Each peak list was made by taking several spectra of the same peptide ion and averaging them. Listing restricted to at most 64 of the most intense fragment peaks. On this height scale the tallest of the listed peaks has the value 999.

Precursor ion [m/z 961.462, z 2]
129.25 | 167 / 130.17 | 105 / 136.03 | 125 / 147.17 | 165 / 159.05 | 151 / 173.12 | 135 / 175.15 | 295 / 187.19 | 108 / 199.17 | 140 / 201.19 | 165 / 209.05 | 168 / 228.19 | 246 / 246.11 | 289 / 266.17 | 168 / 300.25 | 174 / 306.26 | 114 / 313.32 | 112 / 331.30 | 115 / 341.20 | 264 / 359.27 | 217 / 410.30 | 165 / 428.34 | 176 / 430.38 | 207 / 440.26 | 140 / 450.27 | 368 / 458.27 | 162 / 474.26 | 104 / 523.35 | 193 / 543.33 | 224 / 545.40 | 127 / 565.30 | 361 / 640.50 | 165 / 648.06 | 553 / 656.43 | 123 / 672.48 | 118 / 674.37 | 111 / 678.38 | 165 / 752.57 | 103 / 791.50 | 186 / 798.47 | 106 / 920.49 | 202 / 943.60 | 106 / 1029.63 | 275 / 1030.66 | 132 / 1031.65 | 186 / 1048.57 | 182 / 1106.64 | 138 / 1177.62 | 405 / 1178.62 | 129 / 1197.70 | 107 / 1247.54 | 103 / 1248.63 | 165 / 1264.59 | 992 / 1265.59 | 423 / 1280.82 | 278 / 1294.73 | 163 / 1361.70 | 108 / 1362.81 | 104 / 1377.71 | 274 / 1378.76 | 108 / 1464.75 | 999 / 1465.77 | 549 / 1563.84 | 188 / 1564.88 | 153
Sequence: TGSLVSLSEQELIDC[+57.0215]DR
Reliability: 99%
Also possible: none
Molecular formula: C78H132N22O32S | Calculated mass: 1920.9099 Da | Share of listed intensity explained: 59%
Assignments:
175.15 y1+
450.27 y3+
565.30 y4+
678.38 y5+
791.50 y6+
920.49 y7+
1048.57 y8+
1177.62 y9+
1264.59 y10+
1377.71 y11+
1464.75 y12+
1563.84 y13+
159.05 b2+
246.11 b3+
359.27 b4+
458.27 b5+
545.40 b6+
228.19 b3-H2O+
341.20 b4-H2O+
440.26 b5-H2O+
640.50 b7-H2O+
331.30 a4+
430.38 a5+
1178.62 y9+ M+1
1265.59 y10+ M+1
1378.76 y11+ M+1
1465.77 y12+ M+1
1564.88 y13+ M+1

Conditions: organism=Zea mays. MS2 fragmentation method: HCD. Fragment masses are of low resolution, good to about 0.5 m/z.